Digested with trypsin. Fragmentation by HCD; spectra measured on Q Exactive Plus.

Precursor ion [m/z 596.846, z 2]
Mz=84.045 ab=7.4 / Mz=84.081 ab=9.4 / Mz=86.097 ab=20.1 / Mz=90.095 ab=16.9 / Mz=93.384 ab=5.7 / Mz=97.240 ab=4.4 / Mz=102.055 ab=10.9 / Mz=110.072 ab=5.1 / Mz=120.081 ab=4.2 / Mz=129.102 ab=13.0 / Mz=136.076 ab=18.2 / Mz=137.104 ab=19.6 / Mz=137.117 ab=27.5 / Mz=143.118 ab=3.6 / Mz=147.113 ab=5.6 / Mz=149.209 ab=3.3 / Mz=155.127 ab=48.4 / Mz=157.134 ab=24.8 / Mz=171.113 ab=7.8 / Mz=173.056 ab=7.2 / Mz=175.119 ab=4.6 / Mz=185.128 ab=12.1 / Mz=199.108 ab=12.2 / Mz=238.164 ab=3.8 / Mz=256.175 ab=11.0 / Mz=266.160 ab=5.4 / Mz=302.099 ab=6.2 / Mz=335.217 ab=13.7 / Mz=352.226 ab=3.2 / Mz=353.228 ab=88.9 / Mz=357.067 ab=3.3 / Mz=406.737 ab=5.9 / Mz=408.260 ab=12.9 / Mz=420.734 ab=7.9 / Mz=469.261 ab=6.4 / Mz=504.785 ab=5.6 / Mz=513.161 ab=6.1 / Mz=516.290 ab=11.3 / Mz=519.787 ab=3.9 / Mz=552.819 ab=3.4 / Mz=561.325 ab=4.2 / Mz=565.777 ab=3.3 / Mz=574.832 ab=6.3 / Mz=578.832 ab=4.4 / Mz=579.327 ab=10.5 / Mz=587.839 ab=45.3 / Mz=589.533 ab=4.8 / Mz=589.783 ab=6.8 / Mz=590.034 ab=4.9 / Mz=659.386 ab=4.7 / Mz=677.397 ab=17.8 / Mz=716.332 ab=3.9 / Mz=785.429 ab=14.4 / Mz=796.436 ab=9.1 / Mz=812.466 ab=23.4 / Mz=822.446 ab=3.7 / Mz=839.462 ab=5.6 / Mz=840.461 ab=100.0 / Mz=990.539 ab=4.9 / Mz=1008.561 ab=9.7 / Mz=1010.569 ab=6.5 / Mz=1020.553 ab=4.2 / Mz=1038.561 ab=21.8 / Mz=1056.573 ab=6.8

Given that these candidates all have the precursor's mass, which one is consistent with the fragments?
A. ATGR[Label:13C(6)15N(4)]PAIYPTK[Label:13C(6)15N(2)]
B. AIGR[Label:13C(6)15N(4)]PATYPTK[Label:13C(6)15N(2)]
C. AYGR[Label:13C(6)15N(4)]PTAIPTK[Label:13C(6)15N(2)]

B

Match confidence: 0.99
Peak labels:
86.10  immonium L/I
136.08  immonium Y
137.12  y1-H2O
143.12  int IG-CO
155.13  y1
157.13  a2
171.11  int IG
185.13  b2
199.11  int PT
238.16  y2-H2O
256.18  y2
335.22  y3-H2O
353.23  y3
408.26  b4
420.73  b8(2+)
469.26  b9(2+)
504.79  y9(2+)
516.29  y4
519.79  b10(2+)
561.33  y10(2+)
587.84  parent-H2O(2+)
659.39  b7-H2O
677.40  b7
785.43  y7
812.47  a8
822.45  b8-H2O
840.46  b8
1008.56  y9
1010.57  a10
1020.55  b10-H2O
1038.56  b10